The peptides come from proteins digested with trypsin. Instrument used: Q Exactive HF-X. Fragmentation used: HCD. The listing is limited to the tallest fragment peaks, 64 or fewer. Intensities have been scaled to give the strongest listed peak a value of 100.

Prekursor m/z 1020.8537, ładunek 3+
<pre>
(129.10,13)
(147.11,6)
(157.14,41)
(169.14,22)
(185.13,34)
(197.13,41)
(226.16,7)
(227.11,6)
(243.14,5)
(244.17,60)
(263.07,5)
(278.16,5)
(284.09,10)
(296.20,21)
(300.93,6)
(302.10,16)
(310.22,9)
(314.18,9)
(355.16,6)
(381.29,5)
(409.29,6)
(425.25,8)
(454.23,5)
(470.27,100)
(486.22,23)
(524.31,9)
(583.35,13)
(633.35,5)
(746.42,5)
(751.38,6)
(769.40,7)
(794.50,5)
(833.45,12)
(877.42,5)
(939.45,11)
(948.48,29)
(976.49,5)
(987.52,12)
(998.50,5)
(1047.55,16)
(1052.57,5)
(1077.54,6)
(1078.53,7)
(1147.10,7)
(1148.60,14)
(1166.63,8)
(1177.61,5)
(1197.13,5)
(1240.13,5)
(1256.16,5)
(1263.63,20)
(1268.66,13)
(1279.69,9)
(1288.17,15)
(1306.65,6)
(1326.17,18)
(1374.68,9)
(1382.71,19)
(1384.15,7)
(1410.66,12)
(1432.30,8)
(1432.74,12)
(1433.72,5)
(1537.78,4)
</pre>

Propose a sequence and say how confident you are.
ALEGDPEQVKVIEELM[+15.9949]DTVDSYIPEPK
ID confidence: near certain

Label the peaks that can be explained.
mz,ion
129.10,y1-18
147.11,y1
157.14,a2
185.13,b2
226.16,y2-18
227.11,int. PE
243.14,int. LE
244.17,y2
263.07,int. M[+15.9949]D
284.09,int. EGD-18
302.10,int. EGD
314.18,b3
355.16,int. PEQ
454.23,int. PEQV
470.27,y4
486.22,b5
583.35,y5
746.42,y6
769.40,b14(2+)
833.45,y7
939.45,b9
948.48,y8
998.50,b18-18(2+)
1047.55,y9
1148.60,y10
1166.63,b11
1256.16,y22-64(2+)
1263.63,y11
1279.69,b12
1288.17,y22(2+)
1410.66,y12
1537.78,b14
Another precursor seems to contribute: VPVIDGSVTELTATLEKEVTVDEVNAAMK, 3+, precursor 1020.22. Ions: b2 197.13, y2 278.16, b3 296.20, b4 409.29, b5 524.31, y6 633.35, y8 877.42, y9 976.49, y10 1077.54